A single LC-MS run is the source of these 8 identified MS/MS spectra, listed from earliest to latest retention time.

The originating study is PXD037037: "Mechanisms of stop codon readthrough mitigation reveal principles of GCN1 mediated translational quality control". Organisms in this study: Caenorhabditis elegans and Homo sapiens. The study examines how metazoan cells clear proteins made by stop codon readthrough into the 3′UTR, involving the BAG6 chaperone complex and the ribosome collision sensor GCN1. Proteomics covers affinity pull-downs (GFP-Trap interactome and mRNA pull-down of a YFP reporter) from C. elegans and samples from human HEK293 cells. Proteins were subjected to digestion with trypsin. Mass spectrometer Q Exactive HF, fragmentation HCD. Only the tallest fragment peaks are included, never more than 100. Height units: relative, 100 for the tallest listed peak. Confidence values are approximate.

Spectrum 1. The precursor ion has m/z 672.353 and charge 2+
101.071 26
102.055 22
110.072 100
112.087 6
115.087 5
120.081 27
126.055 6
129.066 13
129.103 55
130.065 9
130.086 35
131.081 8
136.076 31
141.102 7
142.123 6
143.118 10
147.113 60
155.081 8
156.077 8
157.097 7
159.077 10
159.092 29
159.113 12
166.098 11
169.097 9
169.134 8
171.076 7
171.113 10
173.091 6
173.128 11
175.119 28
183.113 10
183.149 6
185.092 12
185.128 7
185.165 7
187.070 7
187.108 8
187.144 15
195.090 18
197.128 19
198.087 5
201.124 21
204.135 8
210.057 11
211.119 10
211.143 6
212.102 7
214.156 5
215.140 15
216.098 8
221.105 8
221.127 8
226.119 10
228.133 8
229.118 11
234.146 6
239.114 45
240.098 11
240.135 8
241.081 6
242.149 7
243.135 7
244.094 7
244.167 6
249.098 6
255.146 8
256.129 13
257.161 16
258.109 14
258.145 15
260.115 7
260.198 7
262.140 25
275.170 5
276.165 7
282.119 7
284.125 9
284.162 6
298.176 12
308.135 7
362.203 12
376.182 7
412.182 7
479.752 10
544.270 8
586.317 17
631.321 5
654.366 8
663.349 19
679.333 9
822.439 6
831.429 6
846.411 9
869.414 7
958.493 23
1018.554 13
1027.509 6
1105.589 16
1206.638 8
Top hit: HTSPVFAELSQK
Certainty: 0.99
Modified residues: none; Species: Caenorhabditis elegans
What each peak is:
- 147.113: y1
- 275.170: y2
- 362.203: y3
- 822.439: y7
- 1018.554: y9
- 1105.589: y10
- 1206.638: y11
- 239.114: b2
- 869.414: b8
- 129.103: y1-H2O
- 130.086: y1-NH3
- 257.161: y2-H2O
- 258.145: y2-NH3
- 586.317: y5-H2O
- 221.105: b2-H2O
- 308.135: b3-H2O
- 211.119: a2
- 663.349: parent-H2O++
- 284.162: internal SPV
- 101.071: imm Q
- 102.055: imm E
- 110.072: imm H
- 120.081: imm F

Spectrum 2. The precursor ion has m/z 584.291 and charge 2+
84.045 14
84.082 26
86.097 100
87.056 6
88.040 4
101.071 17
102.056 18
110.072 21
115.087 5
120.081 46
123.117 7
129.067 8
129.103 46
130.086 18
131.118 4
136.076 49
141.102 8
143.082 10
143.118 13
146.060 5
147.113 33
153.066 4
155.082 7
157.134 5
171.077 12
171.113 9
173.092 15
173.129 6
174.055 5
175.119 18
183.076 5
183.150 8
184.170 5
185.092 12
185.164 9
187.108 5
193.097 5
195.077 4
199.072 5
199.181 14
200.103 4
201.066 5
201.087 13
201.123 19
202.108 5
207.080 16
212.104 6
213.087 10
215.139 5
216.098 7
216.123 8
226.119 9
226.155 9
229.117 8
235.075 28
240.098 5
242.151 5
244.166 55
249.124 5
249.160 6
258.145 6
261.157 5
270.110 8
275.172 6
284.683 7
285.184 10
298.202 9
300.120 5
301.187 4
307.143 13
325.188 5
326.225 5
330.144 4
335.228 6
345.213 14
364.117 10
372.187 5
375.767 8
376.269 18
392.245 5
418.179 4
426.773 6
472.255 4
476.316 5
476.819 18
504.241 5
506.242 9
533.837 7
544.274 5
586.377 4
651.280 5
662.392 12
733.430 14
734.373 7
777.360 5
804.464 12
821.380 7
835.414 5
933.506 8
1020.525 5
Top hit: M(+15.99)SEAAGLFTPK
Certainty: 0.99
Modified residues: oxidation on M1; Species: Caenorhabditis elegans
What each peak is:
- 147.113: y1
- 244.166: y2
- 345.213: y3
- 662.392: y6
- 733.430: y7
- 804.464: y8
- 933.506: y9
- 235.075: b2
- 364.117: b3
- 129.103: y1-H2O
- 130.086: y1-NH3
- 226.155: y2-H2O
- 171.077: b2-CH4SO
- 300.120: b3-CH4SO
- 207.080: a2
- 200.103: internal AAG
- 242.151: internal AGL
- 84.045: imm E-H2O
- 84.082: imm K-NH3
- 86.097: imm L/I
- 102.056: imm E
- 120.081: imm F

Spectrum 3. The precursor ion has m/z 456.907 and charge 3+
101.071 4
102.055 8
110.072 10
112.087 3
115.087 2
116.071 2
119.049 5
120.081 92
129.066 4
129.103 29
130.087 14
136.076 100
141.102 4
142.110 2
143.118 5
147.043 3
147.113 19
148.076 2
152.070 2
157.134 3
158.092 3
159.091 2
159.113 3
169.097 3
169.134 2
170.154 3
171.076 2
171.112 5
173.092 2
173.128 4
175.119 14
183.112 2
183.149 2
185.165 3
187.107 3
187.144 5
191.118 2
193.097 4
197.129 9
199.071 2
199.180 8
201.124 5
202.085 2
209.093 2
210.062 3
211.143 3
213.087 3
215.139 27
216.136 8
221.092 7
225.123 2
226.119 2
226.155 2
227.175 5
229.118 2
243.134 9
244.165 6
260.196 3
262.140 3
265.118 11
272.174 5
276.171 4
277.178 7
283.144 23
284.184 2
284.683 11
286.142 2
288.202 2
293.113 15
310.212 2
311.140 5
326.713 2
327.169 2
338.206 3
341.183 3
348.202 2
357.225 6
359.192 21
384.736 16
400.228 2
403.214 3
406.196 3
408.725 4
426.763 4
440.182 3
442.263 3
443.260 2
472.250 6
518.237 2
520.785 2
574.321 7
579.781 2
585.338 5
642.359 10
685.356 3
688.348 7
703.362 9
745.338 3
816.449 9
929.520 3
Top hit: FYEILESKPDK
Certainty: 0.99
Modified residues: none; Species: Caenorhabditis elegans
What each peak is:
- 147.113: y1
- 262.140: y2
- 359.192: y3
- 574.321: y5
- 703.362: y6
- 816.449: y7
- 408.725: y7++
- 311.140: b2
- 440.182: b3
- 129.103: y1-H2O
- 130.087: y1-NH3
- 341.183: y3-H2O
- 685.356: y6-H2O
- 520.785: y9-H2O++
- 283.144: a2
- 199.180: internal IL-CO
- 213.087: internal PD
- 215.139: internal EI-CO
- 216.136: internal SK
- 225.123: internal EI-H2O
- 226.155: internal KP
- 227.175: internal IL
- 243.134: internal EI
- 265.118: internal YE-CO
- 293.113: internal YE
- 406.196: internal YEI
- 102.055: imm E
- 120.081: imm F
- 136.076: imm Y

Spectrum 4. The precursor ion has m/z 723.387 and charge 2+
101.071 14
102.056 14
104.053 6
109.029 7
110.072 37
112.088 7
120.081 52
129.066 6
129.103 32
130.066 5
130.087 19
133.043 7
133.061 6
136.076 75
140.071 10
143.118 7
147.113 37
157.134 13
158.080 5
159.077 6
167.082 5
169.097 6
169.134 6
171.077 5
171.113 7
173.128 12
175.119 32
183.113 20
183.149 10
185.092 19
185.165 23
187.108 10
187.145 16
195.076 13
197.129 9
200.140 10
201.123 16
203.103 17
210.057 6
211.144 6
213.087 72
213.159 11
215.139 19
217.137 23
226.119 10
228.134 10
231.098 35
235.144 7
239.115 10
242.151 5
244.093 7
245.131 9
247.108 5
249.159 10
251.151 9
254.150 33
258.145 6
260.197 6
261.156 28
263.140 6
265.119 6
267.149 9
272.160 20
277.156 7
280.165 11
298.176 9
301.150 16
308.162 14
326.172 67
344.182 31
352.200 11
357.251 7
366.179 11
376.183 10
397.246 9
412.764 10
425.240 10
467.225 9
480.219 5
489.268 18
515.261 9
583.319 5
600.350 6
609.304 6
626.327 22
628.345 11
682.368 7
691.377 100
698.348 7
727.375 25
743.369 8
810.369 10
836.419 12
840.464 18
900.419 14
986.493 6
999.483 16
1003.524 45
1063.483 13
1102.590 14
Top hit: ETLVYLTHLDNK
Certainty: 0.99
Modified residues: none; Species: Caenorhabditis elegans
What each peak is:
- 147.113: y1
- 261.156: y2
- 376.183: y3
- 489.268: y4
- 626.327: y5
- 727.375: y6
- 840.464: y7
- 1003.524: y8
- 1102.590: y9
- 231.098: b2
- 344.182: b3
- 129.103: y1-H2O
- 130.087: y1-NH3
- 609.304: y5-NH3
- 986.493: y8-NH3
- 213.087: b2-H2O
- 326.172: b3-H2O
- 425.240: b4-H2O
- 102.056: a1
- 203.103: a2
- 352.200: internal LTH
- 366.179: internal HLD
- 467.225: internal THLD
- 480.219: internal HLDN
- 515.261: internal YLTH
- 110.072: imm H
- 136.076: imm Y

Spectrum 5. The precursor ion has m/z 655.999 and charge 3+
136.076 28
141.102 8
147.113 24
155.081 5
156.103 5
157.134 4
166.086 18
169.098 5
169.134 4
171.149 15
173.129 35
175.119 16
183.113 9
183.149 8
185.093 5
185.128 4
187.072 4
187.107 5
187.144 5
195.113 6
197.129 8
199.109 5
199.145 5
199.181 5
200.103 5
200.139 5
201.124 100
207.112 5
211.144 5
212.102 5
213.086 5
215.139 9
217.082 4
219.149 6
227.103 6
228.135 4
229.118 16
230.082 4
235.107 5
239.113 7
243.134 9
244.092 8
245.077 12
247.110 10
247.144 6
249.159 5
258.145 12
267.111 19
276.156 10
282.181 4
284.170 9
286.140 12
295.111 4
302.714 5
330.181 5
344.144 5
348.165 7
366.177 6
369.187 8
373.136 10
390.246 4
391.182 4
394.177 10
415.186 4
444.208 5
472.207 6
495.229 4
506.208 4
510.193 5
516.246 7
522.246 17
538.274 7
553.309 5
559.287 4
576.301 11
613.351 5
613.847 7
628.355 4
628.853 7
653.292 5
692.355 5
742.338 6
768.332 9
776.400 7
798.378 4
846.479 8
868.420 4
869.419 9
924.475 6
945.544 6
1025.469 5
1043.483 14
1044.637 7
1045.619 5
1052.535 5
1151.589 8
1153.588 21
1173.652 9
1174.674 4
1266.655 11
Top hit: DLGADEVITQEELYSRK
Certainty: 0.99
Modified residues: none; Species: Caenorhabditis elegans
What each peak is:
- 147.113: y1
- 390.246: y3
- 553.309: y4
- 924.475: y7
- 1052.535: y8
- 1153.588: y9
- 1266.655: y10
- 229.118: b2
- 286.140: b3
- 472.207: b5
- 1025.469: b10-NH3
- 201.124: a2
- 258.145: a3
- 444.208: a5
- 244.092: internal GAD
- 344.144: internal DEV
- 373.136: internal GADE
- 136.076: imm Y

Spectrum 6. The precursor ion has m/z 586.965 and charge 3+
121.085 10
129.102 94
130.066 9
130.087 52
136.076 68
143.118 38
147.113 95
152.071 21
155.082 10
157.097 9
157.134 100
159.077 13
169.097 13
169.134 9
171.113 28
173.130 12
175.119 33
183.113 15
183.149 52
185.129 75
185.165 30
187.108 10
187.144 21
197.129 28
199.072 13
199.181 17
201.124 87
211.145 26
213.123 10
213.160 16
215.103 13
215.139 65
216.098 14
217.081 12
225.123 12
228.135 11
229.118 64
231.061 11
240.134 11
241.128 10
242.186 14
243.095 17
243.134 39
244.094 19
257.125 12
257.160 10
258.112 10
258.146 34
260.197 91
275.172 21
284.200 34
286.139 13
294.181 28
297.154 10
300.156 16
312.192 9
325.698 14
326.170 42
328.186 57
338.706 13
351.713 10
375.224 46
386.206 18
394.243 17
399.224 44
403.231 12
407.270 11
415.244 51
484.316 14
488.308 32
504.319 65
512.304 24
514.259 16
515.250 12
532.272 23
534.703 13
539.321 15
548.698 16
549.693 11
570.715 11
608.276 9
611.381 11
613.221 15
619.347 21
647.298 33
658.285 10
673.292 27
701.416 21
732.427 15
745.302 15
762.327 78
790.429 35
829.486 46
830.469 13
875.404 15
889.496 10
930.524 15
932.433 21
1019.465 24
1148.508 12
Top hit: ALVDIVESGLDDEQQK
Certainty: 0.99
Modified residues: none; Species: Caenorhabditis elegans
What each peak is:
- 147.113: y1
- 275.172: y2
- 403.231: y3
- 532.272: y4
- 647.298: y5
- 762.327: y6
- 875.404: y7
- 932.433: y8
- 1019.465: y9
- 1148.508: y10
- 185.129: b2
- 284.200: b3
- 399.224: b4
- 512.304: b5
- 611.381: b6
- 129.102: y1-H2O
- 130.087: y1-NH3
- 257.160: y2-H2O
- 258.146: y2-NH3
- 386.206: y3-NH3
- 514.259: y4-H2O
- 515.250: y4-NH3
- 745.302: y6-NH3
- 157.134: a2
- 484.316: a5
- 286.139: internal GLD
- 328.186: internal LVD

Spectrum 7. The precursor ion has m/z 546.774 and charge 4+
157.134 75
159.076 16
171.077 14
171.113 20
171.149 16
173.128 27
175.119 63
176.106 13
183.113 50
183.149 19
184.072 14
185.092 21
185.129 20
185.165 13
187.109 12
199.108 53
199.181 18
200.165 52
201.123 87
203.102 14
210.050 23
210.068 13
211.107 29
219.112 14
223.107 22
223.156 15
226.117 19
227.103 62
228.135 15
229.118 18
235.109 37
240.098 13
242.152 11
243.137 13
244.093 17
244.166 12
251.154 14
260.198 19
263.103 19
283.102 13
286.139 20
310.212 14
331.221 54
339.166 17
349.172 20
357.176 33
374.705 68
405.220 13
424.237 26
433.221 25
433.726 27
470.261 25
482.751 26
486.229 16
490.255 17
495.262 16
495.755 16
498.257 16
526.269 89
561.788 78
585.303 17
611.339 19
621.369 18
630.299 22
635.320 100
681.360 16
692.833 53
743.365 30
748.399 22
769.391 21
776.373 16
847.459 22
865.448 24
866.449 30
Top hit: ALQDGLTTDFASGFISNDRR
Certainty: 0.90
Modified residues: none; Species: Caenorhabditis elegans
What each peak is:
- 175.119: y1
- 331.221: y2
- 482.751: y8++
- 526.269: y9++
- 561.788: y10++
- 635.320: y11++
- 692.833: y12++
- 743.365: y13++
- 185.129: b2
- 630.299: y5-NH3
- 681.360: b7-H2O
- 157.134: a2
- 286.139: internal DGL
- 357.176: internal LQD

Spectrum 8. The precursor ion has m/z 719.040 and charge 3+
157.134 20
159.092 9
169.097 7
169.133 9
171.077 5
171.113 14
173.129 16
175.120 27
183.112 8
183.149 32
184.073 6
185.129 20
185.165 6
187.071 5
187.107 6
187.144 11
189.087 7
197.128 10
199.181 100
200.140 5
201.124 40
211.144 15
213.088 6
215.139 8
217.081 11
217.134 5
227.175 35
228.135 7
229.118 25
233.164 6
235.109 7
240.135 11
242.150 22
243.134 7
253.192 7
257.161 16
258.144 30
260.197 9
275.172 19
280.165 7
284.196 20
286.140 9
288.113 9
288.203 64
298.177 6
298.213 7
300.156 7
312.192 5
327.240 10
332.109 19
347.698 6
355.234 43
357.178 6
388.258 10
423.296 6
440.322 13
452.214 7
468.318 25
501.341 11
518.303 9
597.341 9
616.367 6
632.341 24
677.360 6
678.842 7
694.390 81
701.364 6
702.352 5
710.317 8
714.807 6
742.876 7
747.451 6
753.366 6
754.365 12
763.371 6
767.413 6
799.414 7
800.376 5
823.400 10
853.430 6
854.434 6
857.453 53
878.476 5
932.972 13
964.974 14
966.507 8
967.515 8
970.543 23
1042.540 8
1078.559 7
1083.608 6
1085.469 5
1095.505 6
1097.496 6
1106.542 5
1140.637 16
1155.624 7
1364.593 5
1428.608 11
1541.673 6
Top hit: LLSEDLGAHLM(+15.99)DVEDLLQK
Certainty: 0.90
Modified residues: oxidation on M11; Species: Caenorhabditis elegans
What each peak is:
- 275.172: y2
- 388.258: y3
- 501.341: y4
- 616.367: y5
- 1106.542: y9
- 678.842: y11++
- 742.876: y13++
- 964.974: y17++
- 227.175: b2
- 799.414: b8
- 257.161: y2-H2O
- 258.144: y2-NH3
- 1042.540: y9-CH4SO
- 1155.624: y10-CH4SO
- 932.972: y17-CH4SO++
- 199.181: a2